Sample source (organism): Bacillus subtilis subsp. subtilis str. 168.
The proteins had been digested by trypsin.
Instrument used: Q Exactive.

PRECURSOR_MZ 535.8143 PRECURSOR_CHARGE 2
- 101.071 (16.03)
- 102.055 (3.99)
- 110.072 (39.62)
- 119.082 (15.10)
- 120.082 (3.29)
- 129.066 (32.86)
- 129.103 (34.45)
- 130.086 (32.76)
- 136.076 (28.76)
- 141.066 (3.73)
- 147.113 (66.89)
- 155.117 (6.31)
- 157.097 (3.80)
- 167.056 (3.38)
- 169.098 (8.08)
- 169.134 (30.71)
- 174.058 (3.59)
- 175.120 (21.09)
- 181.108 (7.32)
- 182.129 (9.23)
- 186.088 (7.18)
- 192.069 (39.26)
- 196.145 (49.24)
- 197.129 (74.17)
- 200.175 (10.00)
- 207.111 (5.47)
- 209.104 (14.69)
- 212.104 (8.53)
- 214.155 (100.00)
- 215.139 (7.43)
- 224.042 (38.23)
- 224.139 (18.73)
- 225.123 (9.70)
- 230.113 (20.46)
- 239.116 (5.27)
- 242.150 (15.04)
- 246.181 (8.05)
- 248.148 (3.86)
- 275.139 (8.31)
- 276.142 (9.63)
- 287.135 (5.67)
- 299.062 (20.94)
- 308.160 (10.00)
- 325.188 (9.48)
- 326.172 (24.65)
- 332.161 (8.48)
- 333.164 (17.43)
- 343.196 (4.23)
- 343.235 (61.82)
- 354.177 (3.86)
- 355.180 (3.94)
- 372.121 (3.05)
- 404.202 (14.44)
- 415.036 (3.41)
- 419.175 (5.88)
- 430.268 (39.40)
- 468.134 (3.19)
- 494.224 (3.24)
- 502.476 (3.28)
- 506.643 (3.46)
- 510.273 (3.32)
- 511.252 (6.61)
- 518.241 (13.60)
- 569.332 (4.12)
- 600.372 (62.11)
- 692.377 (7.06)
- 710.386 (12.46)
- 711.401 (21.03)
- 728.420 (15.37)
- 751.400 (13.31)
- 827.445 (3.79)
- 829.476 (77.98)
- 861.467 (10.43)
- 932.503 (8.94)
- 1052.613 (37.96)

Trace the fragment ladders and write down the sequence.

Precursor: m/z 535.8143; charge: 2+; neutral mass: 1069.614 Da.

The y series goes from the C-terminus, and its starting value is water plus a proton (19.018):
y1 147.113: +128.095 = K
y2 246.181: +99.068 = V
y3 343.235: +97.054 = P
y4 430.268: +87.033 = S
y6 600.372: +170.104 = maybe A + V, or G + L/I; order not shown
y7 728.420: +128.048 = Q
y8 829.476: +101.056 = T
Subtracting the last y ion from MH+: 241.15 = maybe L/I + Q; order not shown

With a proton (1.007) as the starting point, the b ladder from the N-terminus reads:
b2 242.150: +241.143 = maybe L/I + Q; order not shown
b3 343.196: +101.046 = T

Combined: <gap 241.143>TQ<gap 170.104>SPVK. These steps give only the mass of each gap.

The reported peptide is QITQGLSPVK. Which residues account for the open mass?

241.143 Da is QI, whose residues add up to 241.143.
170.104 Da is GL, whose residues add up to 170.106.
Whole peptide: calculated 1069.613 Da, measured 1069.614.

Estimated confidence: very high, 99%
Fragment assignments:
- 101.071: a1
- 129.103: y1-H2O
- 130.086: y1-NH3
- 147.113: y1
- 169.134: internal PV-CO
- 186.088: internal QG
- 197.129: internal PV
- 212.104: internal TQ-H2O
- 214.155: a2
- 215.139: internal IT
- 224.139: b2-H2O
- 225.123: b2-NH3
- 230.113: internal TQ
- 242.150: b2
- 246.181: y2
- 287.135: internal TQG
- 325.188: b3-H2O
- 326.172: b3-NH3
- 343.196: b3
- 343.235: y3
- 430.268: y4
- 510.273: b5-H2O
- 511.252: b5-NH3
- 600.372: y6
- 710.386: b7-H2O
- 711.401: y7-NH3
- 728.420: y7
- 829.476: y8